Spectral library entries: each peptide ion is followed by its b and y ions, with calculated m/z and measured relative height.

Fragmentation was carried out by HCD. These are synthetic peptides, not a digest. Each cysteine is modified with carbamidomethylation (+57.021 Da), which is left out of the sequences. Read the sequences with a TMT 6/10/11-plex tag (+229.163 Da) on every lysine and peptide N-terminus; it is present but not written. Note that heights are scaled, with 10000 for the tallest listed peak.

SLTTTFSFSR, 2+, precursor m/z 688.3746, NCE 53
{175.119, 6299} (y1)
{262.151, 1300} (y2)
{317.202, 10000} (b1)
{409.219, 800} (y3)
{430.286, 5000} (b2)
{496.251, 600} (y4)
{531.334, 3501} (b3)
{632.382, 2100} (b4)
{643.320, 300} (y5)
{733.429, 900} (b5)
{744.367, 100} (y6)
{845.415, 100} (y7)

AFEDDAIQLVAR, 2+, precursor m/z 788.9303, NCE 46
{175.119, 6602} (y1)
{246.156, 1300} (y2)
{301.207, 5400} (b1)
{345.224, 900} (y3)
{448.276, 2200} (b2)
{458.309, 800} (y4)
{577.318, 1500} (b3)
{586.367, 500} (y5)
{692.345, 2300} (b4)
{699.451, 300} (y6)
{770.488, 3201} (y7)
{807.372, 10000} (b5)
{878.409, 6401} (b6)
{885.515, 1400} (y8)
{991.493, 1400} (b7)
{1000.542, 400} (y9)
{1119.552, 600} (b8)
{1129.585, 200} (y10)
{1276.653, 200} (y11)
{1402.742, 200} (b11)

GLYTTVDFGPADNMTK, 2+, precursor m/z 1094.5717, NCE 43
{287.192, 10000} (b1)
{376.276, 4800} (y1)
{400.276, 9702} (b2)
{477.323, 3101} (y2)
{563.339, 6001} (b3)
{608.364, 1200} (y3)
{664.387, 3799} (b4)
{722.407, 3101} (y4)
{765.434, 2400} (b5)
{837.434, 200} (y5)
{864.503, 600} (b6)
{908.471, 300} (y6)
{979.530, 2600} (b7)
{1005.524, 400} (y7)
{1062.545, 300} (y8)

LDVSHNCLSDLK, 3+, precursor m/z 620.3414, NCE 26
{376.276, 3401} (y1)
{391.224, 2300} (b5(2+))
{448.245, 6201} (b6(2+))
{458.281, 1600} (b2)
{489.360, 3501} (y2)
{528.261, 8198} (b7(2+))
{539.792, 2200} (y7(2+))
{557.350, 400} (b3)
{584.803, 4199} (b8(2+))
{604.387, 3799} (y3)
{608.321, 1000} (y8(2+))
{628.319, 1899} (b9(2+))
{644.382, 2400} (b4)
{651.837, 500} (y9(2+))
{685.832, 4299} (b10(2+))
{691.419, 10000} (y4)
{701.372, 1000} (y10(2+))
{742.374, 1000} (b11(2+))
{781.441, 2300} (b5)
{804.503, 3999} (y5)
{895.484, 500} (b6)
{964.534, 2500} (y6)
{1078.576, 1200} (y7)

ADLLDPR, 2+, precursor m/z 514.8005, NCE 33
{175.119, 700} (y1)
{272.172, 10000} (y2)
{301.207, 200} (b1)
{416.234, 700} (b2)
{529.318, 300} (b3)
{642.402, 300} (b4)
{757.429, 4800} (b5)

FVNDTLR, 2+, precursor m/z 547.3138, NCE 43
{175.119, 10000} (y1)
{288.203, 1100} (y2)
{377.239, 4800} (b1)
{389.251, 6899} (y3)
{476.307, 2300} (b2)
{504.278, 400} (y4)
{590.350, 1700} (b3)
{618.321, 400} (y5)
{705.377, 5000} (b4)
{717.389, 700} (y6)
{806.425, 900} (b5)

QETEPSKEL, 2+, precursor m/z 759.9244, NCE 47
{358.229, 10000} (b1)
{487.271, 9800} (b2)
{588.319, 5200} (b3)
{618.402, 1600} (y3)
{705.434, 1200} (y4)
{717.362, 5298} (b4)
{802.487, 6099} (y5)
{814.414, 500} (b5)
{901.446, 700} (b6)
{931.530, 500} (y6)
{1032.578, 400} (y7)
{1161.620, 300} (y8)

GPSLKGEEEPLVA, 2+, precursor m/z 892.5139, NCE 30
{189.123, 300} (y2)
{287.192, 500} (b1)
{399.260, 1100} (y4)
{499.824, 200} (b6(2+))
{564.345, 1000} (b7(2+))
{584.361, 200} (b4)
{628.866, 1899} (b8(2+))
{693.387, 7100} (b9(2+))
{741.914, 3000} (b10(2+))
{798.456, 10000} (b11(2+))
{847.990, 8198} (b12(2+))
{941.618, 200} (b5)
{1127.682, 100} (b7)
{1200.667, 100} (y9)
{1256.725, 200} (b8)
{1385.768, 800} (b9)
{1497.836, 100} (y12)